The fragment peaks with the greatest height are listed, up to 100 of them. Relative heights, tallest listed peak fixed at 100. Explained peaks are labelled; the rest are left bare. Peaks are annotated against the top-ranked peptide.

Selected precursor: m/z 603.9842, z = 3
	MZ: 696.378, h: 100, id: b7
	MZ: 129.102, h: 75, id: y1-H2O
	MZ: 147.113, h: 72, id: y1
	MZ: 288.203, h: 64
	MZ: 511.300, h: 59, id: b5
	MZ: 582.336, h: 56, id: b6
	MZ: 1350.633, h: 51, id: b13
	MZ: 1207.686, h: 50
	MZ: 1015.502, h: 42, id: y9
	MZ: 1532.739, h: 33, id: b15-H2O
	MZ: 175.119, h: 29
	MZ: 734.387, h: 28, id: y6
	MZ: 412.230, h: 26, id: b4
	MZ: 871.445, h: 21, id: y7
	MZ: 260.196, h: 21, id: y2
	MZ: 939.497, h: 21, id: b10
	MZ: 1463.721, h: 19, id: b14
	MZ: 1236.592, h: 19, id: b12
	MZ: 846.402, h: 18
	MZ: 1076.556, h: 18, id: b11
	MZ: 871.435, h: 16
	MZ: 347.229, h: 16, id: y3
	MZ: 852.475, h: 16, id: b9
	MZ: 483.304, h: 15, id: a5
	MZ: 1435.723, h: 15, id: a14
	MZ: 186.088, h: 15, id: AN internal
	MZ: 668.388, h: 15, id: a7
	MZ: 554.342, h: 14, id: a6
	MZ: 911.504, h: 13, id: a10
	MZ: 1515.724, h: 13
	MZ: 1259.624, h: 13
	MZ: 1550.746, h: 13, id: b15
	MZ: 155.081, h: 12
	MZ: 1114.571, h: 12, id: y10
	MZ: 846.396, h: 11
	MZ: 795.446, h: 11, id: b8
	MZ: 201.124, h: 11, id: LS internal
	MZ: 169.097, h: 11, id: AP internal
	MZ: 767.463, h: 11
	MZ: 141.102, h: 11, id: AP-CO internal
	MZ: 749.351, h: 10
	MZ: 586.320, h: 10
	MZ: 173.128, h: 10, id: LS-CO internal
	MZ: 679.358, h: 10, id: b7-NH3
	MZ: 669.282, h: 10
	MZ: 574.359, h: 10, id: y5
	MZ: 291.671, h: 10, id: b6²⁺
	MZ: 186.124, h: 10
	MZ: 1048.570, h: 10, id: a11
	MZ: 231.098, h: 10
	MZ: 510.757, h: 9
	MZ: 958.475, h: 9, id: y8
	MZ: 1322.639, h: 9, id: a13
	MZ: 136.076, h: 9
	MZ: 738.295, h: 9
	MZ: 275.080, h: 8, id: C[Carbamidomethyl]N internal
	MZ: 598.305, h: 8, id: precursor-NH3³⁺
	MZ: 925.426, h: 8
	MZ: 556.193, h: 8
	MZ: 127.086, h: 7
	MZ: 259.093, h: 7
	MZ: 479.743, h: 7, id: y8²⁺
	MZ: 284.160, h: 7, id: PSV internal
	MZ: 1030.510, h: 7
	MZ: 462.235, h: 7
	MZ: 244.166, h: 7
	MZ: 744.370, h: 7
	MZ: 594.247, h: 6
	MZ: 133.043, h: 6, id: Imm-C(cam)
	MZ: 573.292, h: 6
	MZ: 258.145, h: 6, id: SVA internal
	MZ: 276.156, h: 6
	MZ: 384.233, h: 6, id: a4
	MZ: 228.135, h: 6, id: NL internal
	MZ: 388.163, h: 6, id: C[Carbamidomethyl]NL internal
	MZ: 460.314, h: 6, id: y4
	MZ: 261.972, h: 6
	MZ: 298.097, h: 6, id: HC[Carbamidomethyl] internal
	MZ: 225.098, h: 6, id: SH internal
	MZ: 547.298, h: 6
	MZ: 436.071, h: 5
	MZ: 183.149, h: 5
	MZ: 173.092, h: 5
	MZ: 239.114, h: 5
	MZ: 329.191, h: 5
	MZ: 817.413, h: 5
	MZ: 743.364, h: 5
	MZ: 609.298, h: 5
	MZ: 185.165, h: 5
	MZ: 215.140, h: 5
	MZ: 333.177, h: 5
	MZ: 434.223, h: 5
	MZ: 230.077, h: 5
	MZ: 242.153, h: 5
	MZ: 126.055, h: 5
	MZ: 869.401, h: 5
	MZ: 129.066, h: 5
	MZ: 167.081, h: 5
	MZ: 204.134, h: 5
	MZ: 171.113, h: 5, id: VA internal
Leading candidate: RAPSVANVGSHC[Carbamidomethyl]NLSLK (secure)
Formula: C75H128N26O24S | Bonds covered: 13 of 16 | Neutral mass: 1808.931 Da

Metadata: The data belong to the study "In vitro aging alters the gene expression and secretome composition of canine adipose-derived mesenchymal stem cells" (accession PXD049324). This sample is of Canis lupus familiaris origin. Experimental condition: strain: adipose-derived mesenchymal stem cells; material: secretome (conditioned culture medium); health: healthy donor; medium: serum-free DMEM low glucose, 48 h; extract: TCA/deoxycholate protein precipitation, trypsin digest. Digest: trypsin. Instrument: Q Exactive Plus.